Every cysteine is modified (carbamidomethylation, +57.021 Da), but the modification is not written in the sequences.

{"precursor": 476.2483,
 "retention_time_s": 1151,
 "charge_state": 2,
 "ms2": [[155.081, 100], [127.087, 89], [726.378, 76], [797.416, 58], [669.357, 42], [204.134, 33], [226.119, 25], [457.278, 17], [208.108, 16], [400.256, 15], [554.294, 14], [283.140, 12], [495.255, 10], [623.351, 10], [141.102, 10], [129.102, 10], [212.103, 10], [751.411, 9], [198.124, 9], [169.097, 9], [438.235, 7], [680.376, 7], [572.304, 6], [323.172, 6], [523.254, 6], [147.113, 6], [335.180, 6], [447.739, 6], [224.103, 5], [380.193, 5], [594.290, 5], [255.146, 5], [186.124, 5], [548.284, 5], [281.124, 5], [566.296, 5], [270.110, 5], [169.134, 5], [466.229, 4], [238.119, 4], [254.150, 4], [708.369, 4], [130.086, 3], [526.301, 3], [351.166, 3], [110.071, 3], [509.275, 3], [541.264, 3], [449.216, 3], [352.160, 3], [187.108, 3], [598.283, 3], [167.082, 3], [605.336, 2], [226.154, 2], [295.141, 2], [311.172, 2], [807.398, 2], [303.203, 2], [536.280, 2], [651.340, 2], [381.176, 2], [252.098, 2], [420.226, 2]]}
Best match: GPAGPS[Formyl]GPVGK
Confidence: 90%
Modifications: formylation on S6 | Chemical formula: C41H66N12O14 | Precursor error: -0.1 ppm | Bond coverage: 10 of 10 | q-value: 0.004 | Protein's organism: Mus musculus | Precursor neutral mass: 950.482 Da | Order not shown by the fragments: none
Ions assigned:
155.081 → b2
127.087 → a2
726.378 → y8
797.416 → y9
669.357 → y7
204.134 → y2
226.119 → b3
457.278 → y5
208.108 → b3-H2O
400.256 → y4
554.294 → y6-H2O
283.140 → b4
141.102 → PA-CO internal
129.102 → y1-H2O
198.124 → a3
169.097 → PA internal
572.304 → y6
323.172 → PAGP internal
523.254 → PS[Formyl]GPVG internal
147.113 → y1
335.180 → y7 2+
447.739 → y10 2+
380.193 → b5
255.146 → a4
186.124 → y2-H2O
270.110 → GPS[Formyl] internal
466.229 → PS[Formyl]GPV internal
254.150 → GPV internal
708.369 → y8-H2O
130.086 → y1-NH3
187.108 → y2-NH3
311.172 → GPVG internal
303.203 → y3
252.098 → GPS[Formyl]-H2O internal

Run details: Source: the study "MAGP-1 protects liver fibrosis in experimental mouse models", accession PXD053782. Sample organism: Mus musculus. The peptides result from digestion with trypsin. The peptide ions were fragmented by HCD; the mass spectrometer was LTQ Orbitrap Elite.